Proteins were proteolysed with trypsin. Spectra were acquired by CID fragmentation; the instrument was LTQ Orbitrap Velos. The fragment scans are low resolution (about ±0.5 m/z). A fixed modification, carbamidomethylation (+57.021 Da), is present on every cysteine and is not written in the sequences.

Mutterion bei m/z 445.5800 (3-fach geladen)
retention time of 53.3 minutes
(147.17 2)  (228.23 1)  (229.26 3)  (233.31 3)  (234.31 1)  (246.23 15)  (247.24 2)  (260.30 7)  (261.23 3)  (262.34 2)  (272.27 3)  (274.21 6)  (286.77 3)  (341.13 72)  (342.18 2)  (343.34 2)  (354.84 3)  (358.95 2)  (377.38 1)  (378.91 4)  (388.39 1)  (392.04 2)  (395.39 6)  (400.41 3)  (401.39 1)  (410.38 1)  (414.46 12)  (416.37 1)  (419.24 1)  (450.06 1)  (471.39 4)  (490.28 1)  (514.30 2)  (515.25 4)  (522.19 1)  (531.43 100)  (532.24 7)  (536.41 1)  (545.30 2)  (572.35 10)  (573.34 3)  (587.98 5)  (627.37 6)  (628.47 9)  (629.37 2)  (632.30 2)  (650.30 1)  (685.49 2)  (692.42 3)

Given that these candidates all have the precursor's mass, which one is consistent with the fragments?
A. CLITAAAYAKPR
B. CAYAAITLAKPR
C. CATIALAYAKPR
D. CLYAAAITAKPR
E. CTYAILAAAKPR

D: CLYAAAITAKPR. b and y ion matches: 8 for A, 9 for B, 5 for C, 15 for D and 6 for E.

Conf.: 0.99
Explained peaks: y2+ = 272.27, y3+ = 400.41, y4+ = 471.39, y5+ = 572.35, y5++ = 286.77, y6+ = 685.49, y7++ = 378.91, y8++ = 414.46, y10++ = 531.43, y11++ = 587.98, b2+ = 274.21, a2+ = 246.23, y5+ iso1 = 573.34